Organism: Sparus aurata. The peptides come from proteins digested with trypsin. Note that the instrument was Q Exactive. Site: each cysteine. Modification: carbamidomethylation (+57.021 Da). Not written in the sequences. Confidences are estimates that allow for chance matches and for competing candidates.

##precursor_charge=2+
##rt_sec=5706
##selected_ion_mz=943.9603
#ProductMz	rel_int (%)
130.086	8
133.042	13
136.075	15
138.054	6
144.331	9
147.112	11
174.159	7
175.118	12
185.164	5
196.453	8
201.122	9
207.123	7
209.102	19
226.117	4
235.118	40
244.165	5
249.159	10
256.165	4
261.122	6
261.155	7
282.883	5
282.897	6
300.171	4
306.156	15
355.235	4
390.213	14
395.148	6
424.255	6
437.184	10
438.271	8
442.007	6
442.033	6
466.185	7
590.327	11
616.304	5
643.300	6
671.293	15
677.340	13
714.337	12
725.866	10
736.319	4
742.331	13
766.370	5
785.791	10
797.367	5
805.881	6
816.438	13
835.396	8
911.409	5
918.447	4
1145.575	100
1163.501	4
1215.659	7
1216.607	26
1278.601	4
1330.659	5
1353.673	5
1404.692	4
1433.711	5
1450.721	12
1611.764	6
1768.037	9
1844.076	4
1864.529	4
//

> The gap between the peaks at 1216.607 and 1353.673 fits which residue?
The gap comes to 137.066. The residue that fits is histidine (H), residue mass 137.059.

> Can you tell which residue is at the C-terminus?
The residue is arginine (R).

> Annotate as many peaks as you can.
175.12 [y1] | 306.16 [y2] | 816.44 [y7] | 1145.58 [y10] | 1216.61 [y11] | 1353.67 [y12] | 677.34 [y12++] | 1450.72 [y13] | 725.87 [y13++] | 805.88 [y14++] | 437.18 [b3] | 671.29 [b5] | 742.33 [b6] | 797.37 [y14-NH3++] | 249.16 [a2] | 643.30 [a5] | 714.34 [a6] | 201.12 [internal-SL] | 207.12 [internal-PH-CO] | 209.10 [internal-HA] | 235.12 [internal-PH] | 395.15 [internal-CPH] | 466.19 [internal-CPHA] | 133.04 [immonium C(cam)] | 136.08 [immonium Y]

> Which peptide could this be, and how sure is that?
#1 YICPHAPTMPVSLNMR, probability 99%

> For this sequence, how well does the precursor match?
Error in ppm: +3.1 (calculated m/z 943.9573).

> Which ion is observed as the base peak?
The peak at m/z 1145.575 belongs to y10, i.e. the last 10 residues (PTMPVSLNMR), charge 1+.

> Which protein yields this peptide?
Acyl-protein thioesterase 1 (LYPLA1, A0A671TV42), residues 51 to 66.

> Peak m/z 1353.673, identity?
The identity of the m/z 1353.673 peak is y12: the last 12 residues (HAPTMPVSLNMR), charge 1+.